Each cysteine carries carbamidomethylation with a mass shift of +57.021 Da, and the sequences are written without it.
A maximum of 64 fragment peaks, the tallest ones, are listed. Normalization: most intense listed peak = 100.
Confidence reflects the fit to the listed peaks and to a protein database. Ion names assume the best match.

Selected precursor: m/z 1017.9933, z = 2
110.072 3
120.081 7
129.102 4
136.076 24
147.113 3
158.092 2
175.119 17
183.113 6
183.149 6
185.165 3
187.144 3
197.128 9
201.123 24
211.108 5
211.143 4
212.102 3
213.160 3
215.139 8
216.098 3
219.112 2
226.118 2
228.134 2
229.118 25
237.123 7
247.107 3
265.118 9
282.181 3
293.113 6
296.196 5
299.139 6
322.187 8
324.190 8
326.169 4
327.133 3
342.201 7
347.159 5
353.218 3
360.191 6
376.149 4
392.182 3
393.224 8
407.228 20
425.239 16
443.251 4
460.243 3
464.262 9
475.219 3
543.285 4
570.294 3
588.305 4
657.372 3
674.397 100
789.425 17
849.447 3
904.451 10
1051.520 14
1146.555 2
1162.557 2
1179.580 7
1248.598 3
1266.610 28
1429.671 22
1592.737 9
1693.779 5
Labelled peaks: 175.119 y1 | 322.187 y2 | 393.224 y3 | 464.262 y4 | 674.397 y6 | 789.425 y7 | 904.451 y8 | 1051.520 y9 | 1179.580 y10 | 1266.610 y11 | 1429.671 y12 | 1592.737 y13 | 1693.779 y14 | 229.118 b2 | 342.201 b3 | 443.251 b4 | 158.092 y1-NH3 | 657.372 y6-NH3 | 1162.557 y10-NH3 | 1248.598 y11-H2O | 211.108 b2-H2O | 324.190 b3-H2O | 425.239 b4-H2O | 588.305 b5-H2O | 201.123 a2 | 183.149 int(PI-CO) | 185.165 int(VL-CO) | 187.144 int(LT-CO) | 197.128 int(LT-H2O) | 211.143 int(PI) | 213.160 int(VL) | 215.139 int(LT) | 216.098 int(SQ) | 219.112 int(AF) | 237.123 int(TY-CO) | 247.107 int(TY-H2O) | 265.118 int(TY) | 282.181 int(PIA) | 299.139 int(YY-CO) | 326.169 int(DPI) | 327.133 int(YY) | 353.218 int(PIAA) | 120.081 F immonium | 136.076 Y immonium
Likeliest peptide: EVLTYYSQFDDPIAAFR [0.99]
Modifications: none; Molecular formula: C95H135N21O29; Share of listed intensity explained: 84%; Backbone bonds with an ion: 14 of 16; Neutral mass: 2033.972 Da

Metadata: The study covers Spodoptera frugiperda and Trichoplusia ni. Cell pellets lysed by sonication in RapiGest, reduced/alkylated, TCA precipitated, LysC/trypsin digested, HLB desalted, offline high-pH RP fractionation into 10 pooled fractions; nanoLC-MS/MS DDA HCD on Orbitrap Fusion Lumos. Recorded for this sample: strain: Sf21; material: cells; extract: tryptic peptides, high pH reversed-phase prefractionated; method: MaxQuant Andromeda peak list, HCD FTMS. The digest was prepared with trypsin. The peak lists were processed by MaxQuant, which moves fragments of known charge to their 1+ m/z.